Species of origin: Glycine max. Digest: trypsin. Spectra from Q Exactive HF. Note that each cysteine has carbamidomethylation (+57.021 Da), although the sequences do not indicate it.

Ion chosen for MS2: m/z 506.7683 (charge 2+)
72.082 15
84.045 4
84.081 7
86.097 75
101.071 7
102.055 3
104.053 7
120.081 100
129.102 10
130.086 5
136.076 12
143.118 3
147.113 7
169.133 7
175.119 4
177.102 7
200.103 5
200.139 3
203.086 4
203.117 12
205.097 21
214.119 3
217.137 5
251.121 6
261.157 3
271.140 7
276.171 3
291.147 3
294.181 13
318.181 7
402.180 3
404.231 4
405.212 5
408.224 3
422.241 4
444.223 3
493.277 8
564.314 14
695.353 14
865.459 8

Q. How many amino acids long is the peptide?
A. Length: 9 residues.

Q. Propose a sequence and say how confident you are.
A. FGLMAAQFK
Match probability: 0.99

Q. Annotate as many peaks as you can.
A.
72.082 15 none
84.045 4 Q-17 immonium
84.081 7 K-17 immonium
86.097 75 L/I immonium
101.071 7 Q immonium
102.055 3 none
104.053 7 M immonium
120.081 100 F immonium
129.102 10 y(1)-18
130.086 5 y(1)-17
136.076 12 none
143.118 3 none
147.113 7 y(1)
169.133 7 none
175.119 4 none
177.102 7 a(2)
200.103 5 internal-AQ
200.139 3 none
203.086 4 internal-MA
203.117 12 none
205.097 21 b(2)
214.119 3 none
217.137 5 none
251.121 6 none
261.157 3 none
271.140 7 internal-AAQ
276.171 3 y(2)-18
291.147 3 none
294.181 13 y(2)
318.181 7 b(3)
402.180 3 internal-MAAQ
404.231 4 y(3)-18
405.212 5 y(3)-17
408.224 3 none
422.241 4 y(3)
444.223 3 none
493.277 8 y(4)
564.314 14 y(5)
695.353 14 y(6)
865.459 8 y(8)

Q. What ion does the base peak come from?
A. The annotation at m/z 120.081 is F immonium, which stands for the immonium ion of phenylalanine.

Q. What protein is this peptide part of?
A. NAD(P)H dehydrogenase (quinone) (LOC100805113, C6TD38), residues 85 to 93 (not unique: other genes encoding it, 2).

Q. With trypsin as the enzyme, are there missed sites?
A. Missed sites: 0.

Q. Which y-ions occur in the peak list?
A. y1, y2, y3, y4, y5, y6 and y8.